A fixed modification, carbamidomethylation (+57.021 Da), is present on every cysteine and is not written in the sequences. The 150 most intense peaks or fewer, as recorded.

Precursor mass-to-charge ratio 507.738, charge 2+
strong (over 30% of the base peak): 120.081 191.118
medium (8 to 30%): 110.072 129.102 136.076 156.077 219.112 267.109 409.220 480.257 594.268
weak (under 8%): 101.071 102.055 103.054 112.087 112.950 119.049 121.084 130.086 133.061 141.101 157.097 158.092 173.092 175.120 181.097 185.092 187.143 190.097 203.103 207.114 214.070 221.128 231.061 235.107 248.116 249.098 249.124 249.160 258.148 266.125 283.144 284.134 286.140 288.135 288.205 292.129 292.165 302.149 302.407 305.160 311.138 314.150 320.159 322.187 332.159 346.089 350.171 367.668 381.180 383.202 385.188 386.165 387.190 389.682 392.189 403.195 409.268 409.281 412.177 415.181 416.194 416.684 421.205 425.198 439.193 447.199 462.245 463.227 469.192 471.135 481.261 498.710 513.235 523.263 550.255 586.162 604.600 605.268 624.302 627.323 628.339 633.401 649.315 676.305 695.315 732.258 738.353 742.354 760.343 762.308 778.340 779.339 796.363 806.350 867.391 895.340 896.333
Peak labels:
  156.077 y_1
  284.134 y_2
  447.199 y_3
  594.268 y_4
  695.315 y_5
  796.363 y_6
  867.391 y_7
  219.112 b_2
  320.159 b_3
  421.205 b_4
  266.125 y_2-H2O
  267.109 y_2-NH3
  779.339 y_6-NH3
  389.682 y_6-H2O 2+
  425.198 y_7-H2O 2+
  302.149 b_3-H2O
  403.195 b_4-H2O
  191.118 a_2
  292.165 a_3
  173.092 internal-AT
  185.092 internal-TT-H2O
  203.103 internal-TT
  221.128 internal-TF-CO
  249.124 internal-TF
  283.144 internal-FY-CO
  292.129 internal-YQ
  311.138 internal-FY
  332.159 internal-TTF-H2O
  350.171 internal-TTF
  513.235 internal-TTFY
  101.071 imm(Q)
  110.072 imm(H)
  120.081 imm(F)
  136.076 imm(Y)
  121.084 imm(F) isotope
Peptide call: FATTFYQH
Assignment confidence: almost certain
Modified residues: none
Formula: C49H63N11O13
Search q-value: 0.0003
Peptide ends: one end was not made by the enzyme

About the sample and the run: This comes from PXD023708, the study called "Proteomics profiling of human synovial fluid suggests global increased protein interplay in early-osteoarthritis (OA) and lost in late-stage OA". The sample material stems from Homo sapiens. Sample details: material: synovial fluid; clinical group: knee osteoarthritis. The sample was digested using trypsin. The mass spectrometer used was Q Exactive HF-X, with HCD as the fragmentation method.